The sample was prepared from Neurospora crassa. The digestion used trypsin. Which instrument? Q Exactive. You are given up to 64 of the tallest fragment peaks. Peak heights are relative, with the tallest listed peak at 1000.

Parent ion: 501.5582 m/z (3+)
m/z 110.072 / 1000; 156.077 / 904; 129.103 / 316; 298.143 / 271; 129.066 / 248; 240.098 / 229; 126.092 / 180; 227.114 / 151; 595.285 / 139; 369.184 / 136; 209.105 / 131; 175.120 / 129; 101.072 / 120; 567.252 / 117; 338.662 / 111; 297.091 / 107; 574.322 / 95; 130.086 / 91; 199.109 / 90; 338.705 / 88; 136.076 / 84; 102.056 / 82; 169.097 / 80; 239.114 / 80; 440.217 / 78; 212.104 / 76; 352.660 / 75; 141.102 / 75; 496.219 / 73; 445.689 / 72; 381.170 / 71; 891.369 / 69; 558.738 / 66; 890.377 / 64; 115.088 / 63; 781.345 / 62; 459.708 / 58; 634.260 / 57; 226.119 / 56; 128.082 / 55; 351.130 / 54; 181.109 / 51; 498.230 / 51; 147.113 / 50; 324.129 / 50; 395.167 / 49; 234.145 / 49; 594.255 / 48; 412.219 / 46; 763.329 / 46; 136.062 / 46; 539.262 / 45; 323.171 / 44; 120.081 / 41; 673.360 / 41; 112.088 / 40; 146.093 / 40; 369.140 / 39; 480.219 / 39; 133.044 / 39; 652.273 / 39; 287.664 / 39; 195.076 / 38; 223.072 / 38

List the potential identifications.
QQEQAHGEPEAAAH 0.99

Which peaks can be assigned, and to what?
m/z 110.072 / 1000 Imm-H; 156.077 / 904 y1; 129.103 / 316 ?; 298.143 / 271 y6(2+); 129.066 / 248 ?; 240.098 / 229 b2-NH3; 126.092 / 180 ?; 227.114 / 151 y2; 595.285 / 139 y6; 369.184 / 136 y4; 209.105 / 131 y2-H2O; 175.120 / 129 ?; 101.072 / 120 a1; 567.252 / 117 b5-H2O; 338.662 / 111 ?; 297.091 / 107 ?; 574.322 / 95 ?; 130.086 / 91 ?; 199.109 / 90 ?; 338.705 / 88 ?; 136.076 / 84 ?; 102.056 / 82 Imm-E; 169.097 / 80 ?; 239.114 / 80 b2-H2O; 440.217 / 78 int PEAAA; 212.104 / 76 ?; 352.660 / 75 b6-H2O(2+); 141.102 / 75 ?; 496.219 / 73 b4-H2O; 445.689 / 72 b8-H2O(2+); 381.170 / 71 b7-H2O(2+); 891.369 / 69 b8-NH3; 558.738 / 66 b10-H2O(2+); 890.377 / 64 b8-H2O; 115.088 / 63 ?; 781.345 / 62 y8; 459.708 / 58 y9(2+); 634.260 / 57 ?; 226.119 / 56 ?; 128.082 / 55 ?; 351.130 / 54 ?; 181.109 / 51 ?; 498.230 / 51 y5; 147.113 / 50 ?; 324.129 / 50 int HGE; 395.167 / 49 int AHGE; 234.145 / 49 ?; 594.255 / 48 b11-H2O(2+); 412.219 / 46 ?; 763.329 / 46 y8-H2O; 136.062 / 46 ?; 539.262 / 45 ?; 323.171 / 44 ?; 120.081 / 41 ?; 673.360 / 41 ?; 112.088 / 40 ?; 146.093 / 40 ?; 369.140 / 39 b3-NH3; 480.219 / 39 y5-H2O; 133.044 / 39 ?; 652.273 / 39 ?; 287.664 / 39 ?; 195.076 / 38 ?; 223.072 / 38 ?

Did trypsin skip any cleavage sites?
No missed sites.

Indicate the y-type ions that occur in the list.
y1, y2, y4, y5, y6, y8 and y9.

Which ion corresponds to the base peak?
The peak at m/z 110.072 is the ion Imm-H, which here means the immonium ion of histidine.